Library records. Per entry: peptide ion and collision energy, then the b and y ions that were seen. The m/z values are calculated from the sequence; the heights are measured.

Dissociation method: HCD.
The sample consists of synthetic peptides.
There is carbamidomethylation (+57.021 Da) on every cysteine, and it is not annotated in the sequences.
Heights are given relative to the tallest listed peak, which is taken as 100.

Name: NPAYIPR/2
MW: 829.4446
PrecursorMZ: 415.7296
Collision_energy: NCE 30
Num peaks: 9
175.1190 12 y1
212.1030 21 b2
272.1717 100 y2
283.1401 10 b3
358.7081 45 y6++
385.2558 29 y3
548.3191 97 y4
619.3562 73 y5
716.4090 8 y6

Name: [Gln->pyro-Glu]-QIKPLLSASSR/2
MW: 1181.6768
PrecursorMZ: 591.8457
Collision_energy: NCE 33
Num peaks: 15
175.1190 6 y1
225.1234 2 b2
262.1510 2 y2
349.1830 5 y3
353.2183 6 b3
415.7402 20 y8++
420.2201 10 y4
450.2711 8 b4
479.7876 17 y9++
507.2521 40 y5
563.3552 7 b5
620.3362 30 y6
676.4392 4 b6
733.4203 12 y7
830.4730 100 y8

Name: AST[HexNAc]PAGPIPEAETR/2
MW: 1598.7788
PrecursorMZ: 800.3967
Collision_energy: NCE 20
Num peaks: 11
276.1666 2 y2
463.2035 6 b3
476.2463 3 y4
569.2986 100 y11++
702.3417 36 y6
721.3621 2 y12++
898.4517 3 b8
912.4785 19 y8
969.5000 15 y9
1040.5371 2 y10
1137.5898 29 y11

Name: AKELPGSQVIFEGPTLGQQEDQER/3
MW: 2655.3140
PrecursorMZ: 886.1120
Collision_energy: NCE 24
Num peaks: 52
175.1190 5 y1
200.1394 4 b2
304.1616 4 y2
329.1819 3 b3
402.6778 2 y6++
432.2201 7 y3
442.2660 23 b4
455.7533 6 b9++
466.7070 3 y7++
495.2178 2 y8++
512.2953 4 b10++
539.3188 2 b5
547.2471 9 y4
551.7598 8 y9++
585.8295 4 b11++
596.3402 2 b6
650.3508 7 b12++
650.8101 47 y11++
676.2897 18 y5
678.8615 6 b13++
679.3207 34 y12++
683.3723 3 b7
727.3879 1 b14++
743.8420 8 y13++
777.9117 16 b15++
804.3483 19 y6
811.4308 9 b8
817.3763 15 y14++
834.4538 13 b16++
862.9645 4 b17++
873.9183 4 y15++
910.4993 16 b9
926.9938 4 b18++
932.4068 13 y7
989.4283 100 y8
991.0231 4 b19++
1023.5833 25 b10
1055.5444 1 b20++
1102.5123 14 y9
1108.0349 19 y20++
1113.0579 1 b21++
1170.6517 10 b11
1203.5601 5 y10
1241.6084 1 b23++
1299.6943 18 b12
1300.6128 11 y11
1356.7158 17 b13
1357.6343 16 y12
1486.6769 6 y13
1554.8163 3 b15
1633.7452 4 y14
1667.9003 2 b16